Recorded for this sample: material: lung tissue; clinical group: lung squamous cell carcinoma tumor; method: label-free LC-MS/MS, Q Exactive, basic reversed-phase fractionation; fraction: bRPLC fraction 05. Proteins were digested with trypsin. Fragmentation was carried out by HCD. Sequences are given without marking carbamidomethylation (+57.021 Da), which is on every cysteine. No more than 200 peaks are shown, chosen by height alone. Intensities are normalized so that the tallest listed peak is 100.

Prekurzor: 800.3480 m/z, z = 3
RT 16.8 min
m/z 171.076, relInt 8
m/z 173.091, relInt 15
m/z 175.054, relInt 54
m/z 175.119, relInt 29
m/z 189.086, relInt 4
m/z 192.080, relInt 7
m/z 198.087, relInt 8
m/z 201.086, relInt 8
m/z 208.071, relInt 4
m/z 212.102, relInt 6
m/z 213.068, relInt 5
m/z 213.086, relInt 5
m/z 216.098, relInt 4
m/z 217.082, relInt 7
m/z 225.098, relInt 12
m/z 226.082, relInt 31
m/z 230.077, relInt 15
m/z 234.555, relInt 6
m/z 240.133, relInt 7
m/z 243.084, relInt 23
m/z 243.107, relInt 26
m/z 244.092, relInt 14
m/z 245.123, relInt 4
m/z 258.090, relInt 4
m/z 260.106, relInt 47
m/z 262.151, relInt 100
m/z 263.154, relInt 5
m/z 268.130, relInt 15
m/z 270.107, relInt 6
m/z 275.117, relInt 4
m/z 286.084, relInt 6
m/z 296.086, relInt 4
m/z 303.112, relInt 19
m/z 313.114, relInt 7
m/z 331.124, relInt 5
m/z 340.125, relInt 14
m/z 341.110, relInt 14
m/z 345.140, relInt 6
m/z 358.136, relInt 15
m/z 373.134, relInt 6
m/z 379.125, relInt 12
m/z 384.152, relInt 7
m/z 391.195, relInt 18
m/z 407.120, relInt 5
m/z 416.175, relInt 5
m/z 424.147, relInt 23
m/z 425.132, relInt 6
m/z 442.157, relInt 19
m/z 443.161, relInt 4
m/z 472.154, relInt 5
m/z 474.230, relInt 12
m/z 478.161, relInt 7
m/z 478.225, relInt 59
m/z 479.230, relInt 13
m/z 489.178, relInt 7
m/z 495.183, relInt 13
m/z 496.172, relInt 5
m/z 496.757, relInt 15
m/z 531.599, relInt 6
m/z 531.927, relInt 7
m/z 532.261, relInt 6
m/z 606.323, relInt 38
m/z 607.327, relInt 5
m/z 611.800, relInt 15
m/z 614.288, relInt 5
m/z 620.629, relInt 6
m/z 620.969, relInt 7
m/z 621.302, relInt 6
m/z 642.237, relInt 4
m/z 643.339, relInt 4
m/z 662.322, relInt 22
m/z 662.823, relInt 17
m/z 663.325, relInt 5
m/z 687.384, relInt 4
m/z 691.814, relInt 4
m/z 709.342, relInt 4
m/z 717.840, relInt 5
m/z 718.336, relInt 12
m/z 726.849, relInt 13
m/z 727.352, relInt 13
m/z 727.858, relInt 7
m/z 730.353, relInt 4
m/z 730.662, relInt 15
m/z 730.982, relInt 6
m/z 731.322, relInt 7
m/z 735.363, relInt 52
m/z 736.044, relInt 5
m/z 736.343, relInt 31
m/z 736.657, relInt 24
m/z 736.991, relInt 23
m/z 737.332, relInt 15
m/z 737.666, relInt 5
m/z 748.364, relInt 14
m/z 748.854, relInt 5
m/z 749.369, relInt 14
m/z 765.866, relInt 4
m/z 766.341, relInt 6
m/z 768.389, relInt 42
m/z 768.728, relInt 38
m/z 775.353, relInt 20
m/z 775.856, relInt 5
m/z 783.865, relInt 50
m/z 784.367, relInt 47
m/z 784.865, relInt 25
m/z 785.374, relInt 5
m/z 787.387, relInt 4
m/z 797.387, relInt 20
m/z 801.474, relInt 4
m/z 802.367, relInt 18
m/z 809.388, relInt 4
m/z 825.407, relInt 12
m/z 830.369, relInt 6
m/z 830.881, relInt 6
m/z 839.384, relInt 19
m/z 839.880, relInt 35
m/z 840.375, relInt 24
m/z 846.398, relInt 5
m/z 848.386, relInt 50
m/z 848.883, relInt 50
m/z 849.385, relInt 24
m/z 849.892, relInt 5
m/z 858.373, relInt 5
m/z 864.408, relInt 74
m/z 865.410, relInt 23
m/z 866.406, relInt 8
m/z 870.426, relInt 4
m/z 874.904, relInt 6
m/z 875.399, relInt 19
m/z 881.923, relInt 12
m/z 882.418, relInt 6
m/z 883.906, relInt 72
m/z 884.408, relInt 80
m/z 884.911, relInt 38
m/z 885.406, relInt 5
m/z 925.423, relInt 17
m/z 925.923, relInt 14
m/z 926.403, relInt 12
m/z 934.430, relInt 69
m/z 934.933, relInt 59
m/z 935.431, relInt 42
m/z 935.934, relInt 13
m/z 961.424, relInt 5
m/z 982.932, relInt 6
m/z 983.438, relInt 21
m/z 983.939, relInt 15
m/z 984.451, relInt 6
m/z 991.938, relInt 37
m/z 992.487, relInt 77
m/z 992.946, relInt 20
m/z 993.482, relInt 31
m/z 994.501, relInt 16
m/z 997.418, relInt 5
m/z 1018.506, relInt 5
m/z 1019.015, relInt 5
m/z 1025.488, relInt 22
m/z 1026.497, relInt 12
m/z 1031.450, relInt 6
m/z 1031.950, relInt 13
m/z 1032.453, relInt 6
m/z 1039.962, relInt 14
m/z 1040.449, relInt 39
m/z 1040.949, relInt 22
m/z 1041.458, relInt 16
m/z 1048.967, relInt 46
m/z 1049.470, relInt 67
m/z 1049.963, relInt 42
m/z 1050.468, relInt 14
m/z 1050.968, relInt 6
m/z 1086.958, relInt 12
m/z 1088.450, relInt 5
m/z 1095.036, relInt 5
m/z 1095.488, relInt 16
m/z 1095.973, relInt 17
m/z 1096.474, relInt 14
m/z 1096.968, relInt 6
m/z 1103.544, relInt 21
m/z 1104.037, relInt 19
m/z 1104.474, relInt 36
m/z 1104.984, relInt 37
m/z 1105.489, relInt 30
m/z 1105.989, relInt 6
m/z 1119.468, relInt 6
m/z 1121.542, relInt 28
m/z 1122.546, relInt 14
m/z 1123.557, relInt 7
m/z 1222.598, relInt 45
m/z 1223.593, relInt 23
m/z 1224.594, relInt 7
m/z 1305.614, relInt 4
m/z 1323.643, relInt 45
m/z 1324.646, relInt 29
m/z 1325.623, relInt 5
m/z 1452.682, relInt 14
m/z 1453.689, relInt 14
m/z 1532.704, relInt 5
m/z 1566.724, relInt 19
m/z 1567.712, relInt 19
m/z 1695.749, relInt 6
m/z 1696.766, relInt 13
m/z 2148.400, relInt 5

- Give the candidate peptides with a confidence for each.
  [+43.0058]-MQNDTAENETTEKEEKSESR
Probability: 0.99

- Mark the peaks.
  y_1	175.119
y_2	262.151
y_3	391.195
y_4	478.225
y_5	606.323
y_6	735.363
y_7	864.408
y_8^2+	496.757
y_9	1121.542
y_10	1222.598
y_10^2+	611.800
y_11	1323.643
y_11^2+	662.322
y_12	1452.682
y_12^2+	726.849
y_13	1566.724
y_13^2+	783.865
y_14	1695.749
y_14^2+	848.386
y_15^2+	883.906
y_16^2+	934.430
y_17^2+	991.938
y_18^2+	1048.967
b_1	175.054
b_2	303.112
y_2-NH3	245.123
y_6-NH3	718.336
y_7-H2O	846.398
y_9-H2O	1103.544
y_11-H2O	1305.614
y_12-H2O^2+	717.840
y_13-NH3^2+	775.353
y_14-H2O^2+	839.384
y_14-NH3^2+	839.880
y_15-H2O^2+	874.904
y_15-NH3^2+	875.399
y_16-H2O^2+	925.423
y_17-H2O^2+	982.932
y_17-NH3^2+	983.438
y_18-H2O^2+	1039.962
y_18-NH3^2+	1040.449
y_19-NH3^2+	1104.474
b_2-NH3	286.084
a_2	275.117
internal TA	173.091
internal DT-CO	189.086
internal AE	201.086
internal EN-CO	216.098
internal DT	217.082
internal EN-H2O	226.082
internal ND	230.077
internal QN	243.107
internal EN	244.092
internal NDT-H2O	313.114
internal NDT	331.124
internal NET	345.140
internal QND	358.136
internal ENE	373.134
internal TAEN	416.175
y_2 iso1	263.154
y_4 iso1	479.230
y_5 iso1	607.327
y_11^2+ iso1	662.823
y_11^2+ iso2	663.325
y_12^2+ iso1	727.352
y_12^2+ iso2	727.858
y_13-NH3^2+ iso1	775.856
y_13^2+ iso1	784.367
y_13^2+ iso2	784.865
y_13^2+ iso3	785.374
y_14-NH3^2+ iso1	840.375
y_14^2+ iso1	848.883
y_14^2+ iso2	849.385
y_14^2+ iso3	849.892
y_7 iso1	865.410
y_7 iso2	866.406
y_15^2+ iso1	884.408
y_15^2+ iso2	884.911
y_15^2+ iso3	885.406
y_16-H2O^2+ iso1	925.923
y_16^2+ iso1	934.933
y_16^2+ iso2	935.431
y_16^2+ iso3	935.934
y_17-NH3^2+ iso1	983.939
y_18-NH3^2+ iso1	1040.949
y_18-NH3^2+ iso2	1041.458
y_18^2+ iso1	1049.470
y_18^2+ iso2	1049.963
y_18^2+ iso3	1050.468
y_19-NH3^2+ iso1	1104.984
y_19-NH3^2+ iso2	1105.489
y_19-NH3^2+ iso3	1105.989
y_9 iso1	1122.546
y_9 iso2	1123.557
y_10 iso1	1223.593
y_10 iso2	1224.594
y_11 iso1	1324.646
y_12 iso1	1453.689

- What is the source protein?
  Caldesmon (CALD1, Q05682), residues 137 to 156.

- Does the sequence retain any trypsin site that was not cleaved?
  No cut occurred after K13 and K16, so the count is 2.